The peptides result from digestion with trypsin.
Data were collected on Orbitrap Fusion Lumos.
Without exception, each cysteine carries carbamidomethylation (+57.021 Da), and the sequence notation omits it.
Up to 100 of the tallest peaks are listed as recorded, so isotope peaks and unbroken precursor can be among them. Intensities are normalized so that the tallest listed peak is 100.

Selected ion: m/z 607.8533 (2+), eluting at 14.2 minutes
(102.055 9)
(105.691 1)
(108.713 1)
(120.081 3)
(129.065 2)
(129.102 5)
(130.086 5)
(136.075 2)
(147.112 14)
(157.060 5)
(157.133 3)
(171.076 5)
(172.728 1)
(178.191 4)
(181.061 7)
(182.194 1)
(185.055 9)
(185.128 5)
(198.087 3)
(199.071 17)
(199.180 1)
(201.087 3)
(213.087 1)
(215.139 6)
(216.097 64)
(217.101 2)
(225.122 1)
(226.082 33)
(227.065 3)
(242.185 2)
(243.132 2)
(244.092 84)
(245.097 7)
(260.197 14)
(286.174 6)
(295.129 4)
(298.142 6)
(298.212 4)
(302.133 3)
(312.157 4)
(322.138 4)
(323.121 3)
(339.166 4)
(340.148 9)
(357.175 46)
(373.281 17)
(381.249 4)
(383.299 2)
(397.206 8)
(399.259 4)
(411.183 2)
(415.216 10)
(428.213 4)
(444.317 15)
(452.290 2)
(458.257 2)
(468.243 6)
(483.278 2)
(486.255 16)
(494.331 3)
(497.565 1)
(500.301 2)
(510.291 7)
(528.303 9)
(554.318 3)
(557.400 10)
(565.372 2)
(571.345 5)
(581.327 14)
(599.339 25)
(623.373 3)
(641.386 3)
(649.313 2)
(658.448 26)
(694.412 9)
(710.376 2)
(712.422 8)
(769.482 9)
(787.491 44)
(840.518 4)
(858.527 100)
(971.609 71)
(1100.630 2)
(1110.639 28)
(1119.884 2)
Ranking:
  NELAETLALLK (0.99)
Elemental formula: C54H95N13O18
Theoretical neutral mass: 1213.6918 Da
Mass error: +0.2 ppm
Backbone bonds with an ion: 9 of 10
Precursor neutral mass: 1213.692 Da
Residues the ladder does not order: N1-E2
Ion assignments: imm(E) at 102.055, y1-H2O at 129.102, y1-NH3 at 130.086, y1 at 147.112, LA-CO internal at 157.133, LA internal at 185.128, AE internal at 201.087, TL internal at 215.139, a2 at 216.097, a2 13C at 217.101, EL-H2O internal at 225.122, b2-H2O at 226.082, b2-NH3 at 227.065, y2-H2O at 242.185, EL internal at 243.132, b2 at 244.092, b2 13C at 245.097, y2 at 260.197, TLA internal at 286.174, LAL internal at 298.212, AET internal at 302.133, b3-H2O at 339.166, b3-NH3 at 340.148, b3 at 357.175, y3 at 373.281, TLAL internal at 399.259, b4-NH3 at 411.183, LAET internal at 415.216, b4 at 428.213, y4 at 444.317, y5 at 557.400, precursor-NH3++ at 599.339, y6 at 658.448, y7-H2O at 769.482, y7 at 787.491, y8-H2O at 840.518, y8 at 858.527, y9 at 971.609